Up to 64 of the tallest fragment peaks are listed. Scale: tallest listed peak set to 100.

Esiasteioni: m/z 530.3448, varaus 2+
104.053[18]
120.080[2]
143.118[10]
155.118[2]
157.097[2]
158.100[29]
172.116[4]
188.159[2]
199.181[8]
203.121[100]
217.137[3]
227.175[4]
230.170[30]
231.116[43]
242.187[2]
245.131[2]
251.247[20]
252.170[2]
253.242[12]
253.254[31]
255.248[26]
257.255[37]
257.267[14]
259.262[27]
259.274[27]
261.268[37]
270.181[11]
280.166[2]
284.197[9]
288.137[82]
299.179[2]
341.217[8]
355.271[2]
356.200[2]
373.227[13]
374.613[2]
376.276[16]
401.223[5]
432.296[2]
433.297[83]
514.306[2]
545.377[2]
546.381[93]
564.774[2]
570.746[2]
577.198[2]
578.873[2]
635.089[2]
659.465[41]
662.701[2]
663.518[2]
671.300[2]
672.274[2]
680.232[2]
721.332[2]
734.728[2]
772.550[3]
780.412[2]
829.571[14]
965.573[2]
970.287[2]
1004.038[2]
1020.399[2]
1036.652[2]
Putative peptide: MVGLIIGK[TMT6plex] (confident, 99%)
PTMs: a TMT 6/10/11-plex tag on K8
Theoretical neutral mass: 1058.6725 Da
Share of listed intensity explained: 63%
From protein: Far upstream element-binding protein (MGAL_10B027877, A0A8B6FWW3)
Organism: Mytilus galloprovincialis
Fragment matches: 203.12 [a2]; 546.38 [y3]; 433.30 [y2]; 288.14 [b3]; 231.12 [b2]; 659.47 [y4]; 230.17 [tag ion]; 104.05 [imm. M]; 376.28 [y1]; 829.57 [y6]; 373.23 [a4]; 270.18 [int. VGL]; 284.20 [int. GLI]; 199.18 [int. LI-CO]; 401.22 [b4]; 227.18 [int. LI]; 772.55 [y5]; 157.10 [int. VG]; 514.31 [b5]

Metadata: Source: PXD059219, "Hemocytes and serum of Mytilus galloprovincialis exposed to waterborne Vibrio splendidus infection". Organism(s): Mytilus galloprovincialis. Recorded for this sample: run type: fraction series; material: hemocytes; tmt mix: 5 control and 5 Vibrio splendidus infected pools; fraction: high pH fraction 7. Proteins were subjected to digestion with trypsin. The mass spectrometer was LTQ Orbitrap Elite.